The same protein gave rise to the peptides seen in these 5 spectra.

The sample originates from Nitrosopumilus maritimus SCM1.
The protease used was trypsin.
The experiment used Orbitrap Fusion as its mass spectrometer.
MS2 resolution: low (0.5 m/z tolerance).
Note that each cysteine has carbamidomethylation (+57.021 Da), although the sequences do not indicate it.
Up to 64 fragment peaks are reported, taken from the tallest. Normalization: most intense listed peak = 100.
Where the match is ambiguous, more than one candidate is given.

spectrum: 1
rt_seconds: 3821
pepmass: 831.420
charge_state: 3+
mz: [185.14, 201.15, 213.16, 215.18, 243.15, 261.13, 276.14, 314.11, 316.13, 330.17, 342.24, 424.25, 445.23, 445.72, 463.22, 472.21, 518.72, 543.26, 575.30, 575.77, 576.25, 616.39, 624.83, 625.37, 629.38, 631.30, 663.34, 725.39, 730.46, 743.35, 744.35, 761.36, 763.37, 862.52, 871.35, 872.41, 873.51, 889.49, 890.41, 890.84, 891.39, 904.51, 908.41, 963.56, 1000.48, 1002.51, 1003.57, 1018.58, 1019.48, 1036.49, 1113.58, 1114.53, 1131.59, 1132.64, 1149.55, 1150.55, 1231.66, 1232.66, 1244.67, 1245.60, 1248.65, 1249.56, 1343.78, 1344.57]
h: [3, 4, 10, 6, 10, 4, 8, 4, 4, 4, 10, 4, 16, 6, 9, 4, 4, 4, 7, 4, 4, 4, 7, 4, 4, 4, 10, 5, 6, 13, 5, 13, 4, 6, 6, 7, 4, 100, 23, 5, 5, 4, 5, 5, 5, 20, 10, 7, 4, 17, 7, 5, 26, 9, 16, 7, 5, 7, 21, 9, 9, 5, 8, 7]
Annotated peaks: b2-H2O+ at 213.16, y4-H2O+ or y8++ at 445.23, y4+ at 463.22, b5-H2O+ at 472.21, b11++ at 575.30, b12++ at 624.83, y6+ at 663.34, b8-H2O+ at 743.35, b8-H2O+ isotope at 744.35, b8+ at 761.36, y8-H2O+ at 871.35, y8-NH3+ at 872.41, y8-NH3+ isotope at 873.51, y8+ at 889.49, b9+ at 908.41, y9+ at 1002.51, y9+ isotope at 1003.57, b10+ at 1036.49, y10-H2O+ at 1113.58, y10+ at 1131.59, y10+ isotope at 1132.64, b11+ at 1149.55, b11+ isotope at 1150.55, b12-NH3+ at 1231.66, y11+ at 1244.67, y11+ isotope at 1245.60, b12+ at 1248.65, b12+ isotope at 1249.56, y12+ at 1343.78
Leading candidate: ETGDSTGIFQIVIEIPESLSNDK
Confidence in the match: 0.99

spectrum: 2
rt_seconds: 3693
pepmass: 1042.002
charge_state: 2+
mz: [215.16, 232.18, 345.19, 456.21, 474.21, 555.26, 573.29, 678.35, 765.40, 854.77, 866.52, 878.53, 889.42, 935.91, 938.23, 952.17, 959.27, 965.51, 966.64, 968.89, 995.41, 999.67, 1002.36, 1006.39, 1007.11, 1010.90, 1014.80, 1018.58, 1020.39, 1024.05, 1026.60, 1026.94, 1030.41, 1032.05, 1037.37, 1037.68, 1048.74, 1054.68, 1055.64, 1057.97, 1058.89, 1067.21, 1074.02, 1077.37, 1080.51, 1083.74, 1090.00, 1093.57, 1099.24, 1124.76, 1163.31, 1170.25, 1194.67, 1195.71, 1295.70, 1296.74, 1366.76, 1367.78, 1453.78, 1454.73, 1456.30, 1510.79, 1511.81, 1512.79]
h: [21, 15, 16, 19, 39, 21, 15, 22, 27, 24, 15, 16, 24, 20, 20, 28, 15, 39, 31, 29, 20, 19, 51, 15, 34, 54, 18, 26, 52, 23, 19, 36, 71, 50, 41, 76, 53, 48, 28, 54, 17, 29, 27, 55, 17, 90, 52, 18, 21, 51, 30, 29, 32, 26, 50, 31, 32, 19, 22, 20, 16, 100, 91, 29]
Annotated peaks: y2-NH3+ at 215.16, y2+ at 232.18, y3+ at 345.19, b5-H2O+ at 456.21, b5+ or y4+ at 474.21, b6-H2O+ at 555.26, b6+ at 573.29, y6+ at 678.35, y7+ at 765.40, y8+ at 878.53, b10+ at 889.42, y9+ at 965.51, y10+ at 1093.57, y11+ at 1194.67, y11+ isotope at 1195.71, y12+ at 1295.70, y12+ isotope at 1296.74, y13+ at 1366.76, y13+ isotope at 1367.78, y14+ at 1453.78, y14+ isotope at 1454.73, y15+ at 1510.79, y15+ isotope at 1511.81
Leading candidate: ATDDAVGSATTQSLSFGELGR
Confidence in the match: 0.98

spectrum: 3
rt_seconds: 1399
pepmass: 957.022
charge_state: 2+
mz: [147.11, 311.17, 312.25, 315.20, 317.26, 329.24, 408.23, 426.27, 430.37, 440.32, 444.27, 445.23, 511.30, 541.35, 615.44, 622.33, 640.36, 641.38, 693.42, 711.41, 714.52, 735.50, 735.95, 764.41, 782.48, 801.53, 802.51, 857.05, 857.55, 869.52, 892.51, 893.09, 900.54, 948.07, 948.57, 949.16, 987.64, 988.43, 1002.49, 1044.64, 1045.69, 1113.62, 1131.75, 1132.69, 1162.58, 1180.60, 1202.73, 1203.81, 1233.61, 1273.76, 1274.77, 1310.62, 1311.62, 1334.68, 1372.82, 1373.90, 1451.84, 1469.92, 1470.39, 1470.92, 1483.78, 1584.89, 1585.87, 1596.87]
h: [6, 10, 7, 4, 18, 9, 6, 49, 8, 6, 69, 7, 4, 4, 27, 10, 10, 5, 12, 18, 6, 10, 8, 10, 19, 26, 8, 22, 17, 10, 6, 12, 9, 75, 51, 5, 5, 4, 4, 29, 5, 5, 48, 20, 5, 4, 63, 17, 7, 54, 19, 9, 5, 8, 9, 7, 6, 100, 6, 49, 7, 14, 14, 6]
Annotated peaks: y1+ at 147.11, b3-H2O+ at 311.17, y3+ at 317.26, b3+ at 329.24, b4-H2O+ at 426.27, y4+ at 430.37, b4+ at 444.27, b4+ isotope at 445.23, y6+ at 615.44, b6-H2O+ at 622.33, b6+ at 640.36, b6+ isotope at 641.38, b7-H2O+ at 693.42, b7+ at 711.41, y7+ at 714.52, y16++ at 735.50, b8-H2O+ at 764.41, b8+ at 782.48, y8+ at 801.53, y8+ isotope at 802.51, y18++ at 857.05, b9+ at 869.52, y19++ at 892.51, y9+ at 900.54, p-H2O++ at 948.07, y10+ at 987.64, y11+ at 1044.64, y11+ isotope at 1045.69, y12-H2O+ at 1113.62, y12+ at 1131.75, y12+ isotope at 1132.69, y13+ at 1202.73, y13+ isotope at 1203.81, y14+ at 1273.76, y14+ isotope at 1274.77, y15+ at 1372.82, y15+ isotope at 1373.90, y16-H2O+ at 1451.84, y16+ at 1469.92, b16+ at 1483.78, y17+ at 1584.89, y17+ isotope at 1585.87, b17+ at 1596.87
Leading candidate: EAKDPVAASGSVSVGQIGLK
Confidence in the match: 0.99

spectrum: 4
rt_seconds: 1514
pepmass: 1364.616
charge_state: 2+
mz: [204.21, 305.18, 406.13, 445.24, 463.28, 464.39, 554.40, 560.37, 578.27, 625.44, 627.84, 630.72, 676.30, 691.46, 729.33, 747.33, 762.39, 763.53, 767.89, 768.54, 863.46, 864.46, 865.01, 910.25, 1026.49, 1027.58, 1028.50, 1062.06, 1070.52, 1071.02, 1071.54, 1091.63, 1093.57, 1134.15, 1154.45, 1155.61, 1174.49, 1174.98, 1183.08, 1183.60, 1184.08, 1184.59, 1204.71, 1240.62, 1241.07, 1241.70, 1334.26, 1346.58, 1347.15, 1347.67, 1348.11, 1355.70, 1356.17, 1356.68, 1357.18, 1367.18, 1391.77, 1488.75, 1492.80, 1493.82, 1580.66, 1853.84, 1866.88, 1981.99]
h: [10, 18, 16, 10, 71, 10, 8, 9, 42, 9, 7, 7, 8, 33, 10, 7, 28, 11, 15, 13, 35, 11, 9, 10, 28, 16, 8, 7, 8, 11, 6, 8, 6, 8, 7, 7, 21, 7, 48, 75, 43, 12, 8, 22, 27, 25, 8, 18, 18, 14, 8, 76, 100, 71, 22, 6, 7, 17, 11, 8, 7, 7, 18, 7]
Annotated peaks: y2+ at 204.21, y3+ at 305.18, y4+ at 406.13, y5-H2O+ at 445.24, y5+ at 463.28, y5+ isotope at 464.39, y6-H2O+ at 560.37, y6+ at 578.27, b7+ at 676.30, y7+ at 691.46, b8-H2O+ at 729.33, b8+ at 747.33, y8+ at 762.39, y8+ isotope at 763.53, y9+ at 863.46, y9+ isotope at 864.46, y10+ at 1026.49, y10+ isotope at 1027.58, y20++ at 1070.52, y22++ at 1154.45, y23++ at 1183.08, y12+ at 1240.62, y14+ at 1492.80, y14+ isotope at 1493.82, y17+ at 1853.84, y18+ at 1981.99
Leading candidate: FTDGPASAQCNSHDTLYTALDGTTGK
Confidence in the match: 0.99

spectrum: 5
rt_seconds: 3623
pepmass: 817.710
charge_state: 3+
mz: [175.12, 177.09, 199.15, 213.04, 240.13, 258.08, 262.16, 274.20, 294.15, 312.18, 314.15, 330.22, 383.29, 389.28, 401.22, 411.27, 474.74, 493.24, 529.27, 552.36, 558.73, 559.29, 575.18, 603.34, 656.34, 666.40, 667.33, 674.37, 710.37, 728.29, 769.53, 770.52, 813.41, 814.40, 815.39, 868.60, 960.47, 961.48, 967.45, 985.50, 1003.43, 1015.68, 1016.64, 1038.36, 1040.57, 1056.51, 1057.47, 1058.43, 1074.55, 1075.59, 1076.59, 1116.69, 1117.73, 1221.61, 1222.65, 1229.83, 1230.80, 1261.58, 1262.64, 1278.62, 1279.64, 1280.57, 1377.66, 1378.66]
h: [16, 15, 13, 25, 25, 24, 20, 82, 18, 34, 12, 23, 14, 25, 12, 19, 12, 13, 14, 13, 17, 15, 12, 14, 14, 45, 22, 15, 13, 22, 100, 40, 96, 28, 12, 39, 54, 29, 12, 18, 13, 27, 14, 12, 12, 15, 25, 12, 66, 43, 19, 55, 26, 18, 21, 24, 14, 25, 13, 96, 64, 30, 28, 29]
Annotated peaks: y1+ at 175.12, b2-H2O+ at 213.04, y2+ at 274.20, b3-H2O+ at 312.18, b3+ at 330.22, y3+ at 389.28, b4-H2O+ at 411.27, y4+ at 552.36, y5+ at 666.40, y5+ isotope at 667.33, y6+ at 813.41, y6+ isotope at 814.40, y7+ at 960.47, y7+ isotope at 961.48, b9-H2O+ at 985.50, b9+ at 1003.43, y8-H2O+ or b10-H2O+ at 1056.51, y8-NH3+ or b10-NH3+ at 1057.47, y8+ at 1074.55, y8+ isotope at 1075.59, y9+ at 1221.61, y10-NH3+ at 1261.58, y10-NH3+ isotope at 1262.64, y10+ at 1278.62, y10+ isotope at 1279.64, y11+ or b13+ at 1377.66
Leading candidate: ETVVDEDNTAVGFNFFNYDVR
Confidence in the match: 0.99

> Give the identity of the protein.
Uncharacterized protein (Nmar_1547, A9A4Y9).